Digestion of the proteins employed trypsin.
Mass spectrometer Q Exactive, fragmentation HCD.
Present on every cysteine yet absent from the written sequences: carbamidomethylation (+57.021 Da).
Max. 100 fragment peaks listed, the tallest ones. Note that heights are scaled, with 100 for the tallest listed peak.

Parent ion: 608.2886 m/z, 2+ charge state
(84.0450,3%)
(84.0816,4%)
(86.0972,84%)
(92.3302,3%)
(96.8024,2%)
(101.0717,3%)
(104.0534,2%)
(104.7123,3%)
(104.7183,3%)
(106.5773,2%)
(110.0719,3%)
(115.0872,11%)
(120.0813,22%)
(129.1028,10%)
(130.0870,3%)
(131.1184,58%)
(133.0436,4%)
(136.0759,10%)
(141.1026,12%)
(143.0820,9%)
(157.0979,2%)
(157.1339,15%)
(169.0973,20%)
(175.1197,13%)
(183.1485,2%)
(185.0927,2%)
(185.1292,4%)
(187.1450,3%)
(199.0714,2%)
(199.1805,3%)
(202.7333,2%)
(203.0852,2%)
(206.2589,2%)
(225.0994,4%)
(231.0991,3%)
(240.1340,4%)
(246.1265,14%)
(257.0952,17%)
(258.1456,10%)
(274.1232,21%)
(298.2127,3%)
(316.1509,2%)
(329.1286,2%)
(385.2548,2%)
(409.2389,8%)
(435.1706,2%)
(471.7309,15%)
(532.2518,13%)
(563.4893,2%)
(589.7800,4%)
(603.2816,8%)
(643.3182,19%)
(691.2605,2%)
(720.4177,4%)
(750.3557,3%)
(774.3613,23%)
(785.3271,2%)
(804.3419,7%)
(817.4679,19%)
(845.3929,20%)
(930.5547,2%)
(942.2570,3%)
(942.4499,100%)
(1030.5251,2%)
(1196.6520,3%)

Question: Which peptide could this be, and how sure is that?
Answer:
  LCPAMGYTFR (near certain, 99%)

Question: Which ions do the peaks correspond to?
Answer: 86.0972 (imm. L/I); 104.0534 (imm. M); 120.0813 (imm. F); 133.0436 (imm. C(cam)); 136.0759 (imm. Y); 141.1026 (internal-PA-CO); 169.0973 (internal-PA); 175.1197 (y1); 203.0852 (internal-AM); 246.1265 (a2); 274.1232 (b2); 329.1286 (internal-CPA); 471.7309 (y8++); 643.3182 (y5); 774.3613 (y6); 845.3929 (y7); 942.4499 (y8)